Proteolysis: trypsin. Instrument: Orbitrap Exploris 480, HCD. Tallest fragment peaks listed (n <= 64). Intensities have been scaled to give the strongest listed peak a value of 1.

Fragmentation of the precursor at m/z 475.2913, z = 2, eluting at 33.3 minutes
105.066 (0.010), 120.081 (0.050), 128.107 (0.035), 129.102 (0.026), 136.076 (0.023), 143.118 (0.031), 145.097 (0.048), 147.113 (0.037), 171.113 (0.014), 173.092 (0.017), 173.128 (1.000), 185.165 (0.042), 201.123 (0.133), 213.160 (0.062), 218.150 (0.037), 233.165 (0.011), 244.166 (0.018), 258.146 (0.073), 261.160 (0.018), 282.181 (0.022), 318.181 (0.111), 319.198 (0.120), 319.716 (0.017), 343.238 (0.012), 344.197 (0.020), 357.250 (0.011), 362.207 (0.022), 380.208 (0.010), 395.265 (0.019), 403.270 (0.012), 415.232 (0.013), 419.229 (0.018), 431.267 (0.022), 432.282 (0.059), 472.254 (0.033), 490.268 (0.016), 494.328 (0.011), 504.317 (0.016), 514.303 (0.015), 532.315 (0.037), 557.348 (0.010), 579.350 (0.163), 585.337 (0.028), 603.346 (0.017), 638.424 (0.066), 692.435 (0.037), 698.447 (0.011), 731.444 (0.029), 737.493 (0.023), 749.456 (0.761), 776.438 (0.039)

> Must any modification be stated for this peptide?
The answer is no.

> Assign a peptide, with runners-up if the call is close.
SIGIFLTAK (confidence 0.99)

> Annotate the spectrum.
173.13,a_2
749.46,y_7
579.35,y_5
201.12,b_2
319.20,y_3
318.18,internal-GIF
258.15,b_3
432.28,y_4
120.08,Imm-F
145.10,internal-TA-28
692.44,y_6
147.11,y_1
218.15,y_2
143.12,internal-IG-28
731.44,y_7-18
129.10,y_1-18
362.21,internal-FLT
431.27,internal-IGIF
344.20,internal-FLT-18
261.16,internal-IF
173.09,internal-TA
171.11,internal-IG
233.17,internal-IF-28

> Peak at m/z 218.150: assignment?
m/z 218.150, ion y_2, the last 2 residues (AK), charge 1+.

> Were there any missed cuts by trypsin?
None were missed.